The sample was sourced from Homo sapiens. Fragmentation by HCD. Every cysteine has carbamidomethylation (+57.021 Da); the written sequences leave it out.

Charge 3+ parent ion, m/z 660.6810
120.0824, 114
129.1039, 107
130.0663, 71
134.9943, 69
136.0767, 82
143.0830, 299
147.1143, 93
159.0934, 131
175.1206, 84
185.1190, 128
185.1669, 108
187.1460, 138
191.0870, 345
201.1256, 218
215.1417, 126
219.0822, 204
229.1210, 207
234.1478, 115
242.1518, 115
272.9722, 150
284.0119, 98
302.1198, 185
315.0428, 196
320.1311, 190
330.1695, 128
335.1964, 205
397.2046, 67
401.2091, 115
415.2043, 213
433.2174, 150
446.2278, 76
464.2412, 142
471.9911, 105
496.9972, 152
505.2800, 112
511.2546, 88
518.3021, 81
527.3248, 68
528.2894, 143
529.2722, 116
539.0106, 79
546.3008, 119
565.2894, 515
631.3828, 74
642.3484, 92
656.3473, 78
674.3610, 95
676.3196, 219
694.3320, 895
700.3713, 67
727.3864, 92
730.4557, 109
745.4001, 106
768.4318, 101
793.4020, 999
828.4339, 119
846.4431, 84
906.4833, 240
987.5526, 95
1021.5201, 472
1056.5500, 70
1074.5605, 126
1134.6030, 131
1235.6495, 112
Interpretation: SMTLLQATLDIVETETSK, secure, 99%
Mods: none
Molecular formula: C84H146N20O32S
Monoisotopic mass: 1979.0133 Da
Precursor error: +4.0 ppm
Matched intensity: 74%
From protein: 24-hydroxycholesterol 7-alpha-hydroxylase (CYP39A1, Q9NYL5)
Observed mass: 1979.021 Da
Residues whose order the peaks leave open: S1-M2
Fragment matches: y1-18 129.1039, y1 147.1143, TL-28 internal 187.1460, a2 191.0870, LD-28 internal 201.1256, TL internal 215.1417, b2 219.0822, LD internal 229.1210, y2 234.1478, LQ internal 242.1518, b3-18 302.1198, b3 320.1311, TLD internal 330.1695, y3 335.1964, y7^2 397.2046, ATLD internal 401.2091, b4-18 415.2043, b4 433.2174, y4-18 446.2278, y4 464.2412, a5 518.3021, b5-18 528.2894, b5 546.3008, y5 565.2894, b6-18 656.3473, b6 674.3610, y6-18 676.3196, y6 694.3320, b7-18 727.3864, b7 745.4001, y7 793.4020, b8-18 828.4339, b8 846.4431, y8 906.4833, y9 1021.5201, b10-18 1056.5500, b10 1074.5605, y10 1134.6030, y11 1235.6495